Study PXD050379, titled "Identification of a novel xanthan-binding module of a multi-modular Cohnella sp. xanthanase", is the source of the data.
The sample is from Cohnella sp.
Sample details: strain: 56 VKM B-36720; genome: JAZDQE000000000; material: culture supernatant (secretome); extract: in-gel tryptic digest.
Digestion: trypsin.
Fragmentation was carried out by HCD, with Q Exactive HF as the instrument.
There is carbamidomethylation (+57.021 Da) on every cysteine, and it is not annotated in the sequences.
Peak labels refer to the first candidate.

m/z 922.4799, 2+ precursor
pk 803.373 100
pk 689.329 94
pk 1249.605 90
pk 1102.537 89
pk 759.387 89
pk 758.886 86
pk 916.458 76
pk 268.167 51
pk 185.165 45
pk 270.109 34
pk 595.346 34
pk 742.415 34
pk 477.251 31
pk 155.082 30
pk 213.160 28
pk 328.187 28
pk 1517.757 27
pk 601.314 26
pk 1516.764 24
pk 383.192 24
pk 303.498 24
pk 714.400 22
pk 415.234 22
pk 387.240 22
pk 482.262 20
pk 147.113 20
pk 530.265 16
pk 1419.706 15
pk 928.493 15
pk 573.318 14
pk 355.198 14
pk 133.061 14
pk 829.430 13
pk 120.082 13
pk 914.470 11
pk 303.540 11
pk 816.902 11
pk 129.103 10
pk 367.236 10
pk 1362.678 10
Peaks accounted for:
120.082: imm. F
129.103: y1-H2O
147.113: y1
155.082: PG internal
185.165: a2
213.160: b2
268.167: PGL internal
270.109: DPG internal
328.187: b3
383.192: LDPG internal
415.234: PGLF internal
477.251: y4
482.262: b5
595.346: b6
601.314: PGLFW internal
689.329: y6
714.400: PGLFWI internal
742.415: b7
758.886: y13²⁺
759.387: y13²⁺+i
803.373: y7
916.458: y8
928.493: b8
1102.537: y9
1249.605: y10
1362.678: y11
1419.706: y12
1516.764: y13
1517.757: y13+i
Possible identities:
* VLDPGLFWINPDCGLK	0.99
PTMs: only the fixed ones
Chemical formula: C86H130N20O23S
Error: +6.2 ppm
Matched intensity: 88%
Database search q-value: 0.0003
Source protein: 5-methyltetrahydropteroyltriglutamate--homocysteine methyltransferase (metE, A0ABT6TE41)
Protein positions: 718-733
Precursor neutral mass: 1842.945 Da
Residues whose order the peaks leave open: V1-L2, P11-D12, C13-L15